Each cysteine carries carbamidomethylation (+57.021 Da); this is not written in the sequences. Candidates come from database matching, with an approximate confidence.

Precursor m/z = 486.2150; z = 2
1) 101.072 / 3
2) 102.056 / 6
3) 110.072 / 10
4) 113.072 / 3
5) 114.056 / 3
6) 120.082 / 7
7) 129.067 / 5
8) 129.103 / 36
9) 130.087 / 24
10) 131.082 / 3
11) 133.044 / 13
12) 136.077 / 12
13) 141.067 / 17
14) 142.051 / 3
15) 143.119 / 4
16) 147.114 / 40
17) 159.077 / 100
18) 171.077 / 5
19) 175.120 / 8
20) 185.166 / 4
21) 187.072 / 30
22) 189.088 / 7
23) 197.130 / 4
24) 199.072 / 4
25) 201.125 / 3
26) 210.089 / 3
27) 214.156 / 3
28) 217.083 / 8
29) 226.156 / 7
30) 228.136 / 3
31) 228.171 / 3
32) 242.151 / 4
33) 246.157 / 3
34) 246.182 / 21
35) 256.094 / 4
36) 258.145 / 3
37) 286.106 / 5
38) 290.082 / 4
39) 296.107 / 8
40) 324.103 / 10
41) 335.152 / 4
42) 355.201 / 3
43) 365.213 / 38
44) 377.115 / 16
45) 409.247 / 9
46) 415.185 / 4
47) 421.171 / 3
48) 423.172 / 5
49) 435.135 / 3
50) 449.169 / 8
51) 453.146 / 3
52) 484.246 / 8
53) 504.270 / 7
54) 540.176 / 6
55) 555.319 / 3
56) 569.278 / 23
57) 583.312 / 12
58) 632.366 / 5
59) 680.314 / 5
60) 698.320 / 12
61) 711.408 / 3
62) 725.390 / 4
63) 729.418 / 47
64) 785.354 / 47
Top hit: DASQ(deam)CYVK
Estimated confidence: high, 99%
Runners-up: none
Modified residues: deamidation on Q4 | Explained intensity: 62% | Cleavages seen: 6 of 7 | Source protein: Thioredoxin reductase 2, mitochondrial (TXNRD2, Q9NNW7) | Protein positions: 442-449 | Species: Homo sapiens | Observed mass: 970.415 Da | Order not fixed by the main ion series: D1-A2
Annotated peaks: 129.103 y1-H2O | 130.087 y1-NH3 | 133.044 immonium C(cam) | 136.077 immonium Y | 147.114 y1 | 159.077 a2 | 187.072 b2 | 189.088 internal SQ(deam)-CO | 199.072 internal SQ(deam)-H2O | 217.083 internal SQ(deam) | 228.171 y2-H2O | 246.182 y2 | 256.094 b3-H2O | 290.082 internal Q(deam)C | 296.107 internal CY-CO | 324.103 internal CY | 377.115 internal SQ(deam)C | 409.247 y3 | 423.172 internal CYV | 453.146 internal Q(deam)CY | 540.176 internal SQ(deam)CY | 569.278 y4 | 698.320 y5 | 785.354 y6

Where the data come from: In terms of species, the sample is from Homo sapiens. Proteolysis: trypsin. Fragmented by HCD.